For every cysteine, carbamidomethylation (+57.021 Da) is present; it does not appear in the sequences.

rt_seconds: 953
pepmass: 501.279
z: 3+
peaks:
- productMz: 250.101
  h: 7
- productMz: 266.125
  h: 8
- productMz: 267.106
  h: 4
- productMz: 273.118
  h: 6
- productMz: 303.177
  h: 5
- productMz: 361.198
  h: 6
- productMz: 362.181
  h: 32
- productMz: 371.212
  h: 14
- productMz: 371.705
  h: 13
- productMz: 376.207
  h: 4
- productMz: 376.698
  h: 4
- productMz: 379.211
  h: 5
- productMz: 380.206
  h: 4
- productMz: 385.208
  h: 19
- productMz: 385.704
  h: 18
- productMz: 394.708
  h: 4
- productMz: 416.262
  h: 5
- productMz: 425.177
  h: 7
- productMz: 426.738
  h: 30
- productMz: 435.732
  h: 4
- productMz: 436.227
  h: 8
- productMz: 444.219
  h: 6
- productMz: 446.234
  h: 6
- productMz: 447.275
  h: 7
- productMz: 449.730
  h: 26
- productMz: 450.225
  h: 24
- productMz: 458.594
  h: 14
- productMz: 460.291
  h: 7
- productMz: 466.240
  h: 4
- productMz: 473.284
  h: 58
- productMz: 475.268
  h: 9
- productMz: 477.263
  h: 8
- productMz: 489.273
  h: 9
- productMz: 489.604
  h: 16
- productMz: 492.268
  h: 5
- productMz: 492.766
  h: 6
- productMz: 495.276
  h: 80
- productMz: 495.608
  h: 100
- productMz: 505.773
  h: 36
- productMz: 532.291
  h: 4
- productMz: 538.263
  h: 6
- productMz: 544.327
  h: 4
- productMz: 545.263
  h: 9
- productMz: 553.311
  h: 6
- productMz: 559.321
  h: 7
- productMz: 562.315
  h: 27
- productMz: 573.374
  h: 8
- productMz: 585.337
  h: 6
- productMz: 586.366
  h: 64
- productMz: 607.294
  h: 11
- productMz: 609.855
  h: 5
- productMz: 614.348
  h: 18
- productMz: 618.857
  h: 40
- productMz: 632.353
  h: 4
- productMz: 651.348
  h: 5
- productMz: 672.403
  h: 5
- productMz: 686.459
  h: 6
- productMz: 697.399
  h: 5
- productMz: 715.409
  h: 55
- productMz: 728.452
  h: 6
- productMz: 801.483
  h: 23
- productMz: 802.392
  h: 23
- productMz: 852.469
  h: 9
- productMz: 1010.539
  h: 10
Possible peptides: {"QHLIGTHEIGLQR": 0.99}
Mods: none
Elemental formula: C65H108N22O19
Monoisotopic mass: 1500.8161 Da
Matched intensity: 72%
Bond coverage: 11 of 12
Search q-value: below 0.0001
Organism: Myxococcus xanthus
Order not shown by the fragments: Q12-R13
Peak labels:
266.125 → b2
303.177 → y2
361.198 → b3-H2O
362.181 → b3-NH3
379.211 → b3
385.208 → b7-H2O^2+
385.704 → b7-NH3^2+
416.262 → y3
425.177 → GTHE internal
426.738 → y7^2+
449.730 → b8-H2O^2+
450.225 → b8-NH3^2+
458.594 → y12^3+
473.284 → y4
475.268 → b4-NH3
477.263 → y8^2+
495.276 → parent-H2O^3+
495.608 → parent-NH3^3+
505.773 → y9^2+
532.291 → b5-NH3
553.311 → y10-H2O^2+
562.315 → y10^2+
586.366 → y5
609.855 → y11-H2O^2+
618.857 → y11^2+
632.353 → b6-H2O
697.399 → y6-H2O
715.409 → y6
852.469 → y7
1010.539 → y9
Looks chimeric with: AKDLILTAR/2 at m/z 500.81, with y4 460.291, y5 573.374, y6 686.459, y7 801.483

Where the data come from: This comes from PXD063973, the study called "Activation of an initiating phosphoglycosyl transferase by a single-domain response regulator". Organism of origin: Myxococcus xanthus DK 1622. The sample: strain: DK1622 background; material: cells. For digestion, trypsin was used. Tandem mass spectra were obtained on Orbitrap Exploris 480 by means of HCD fragmentation.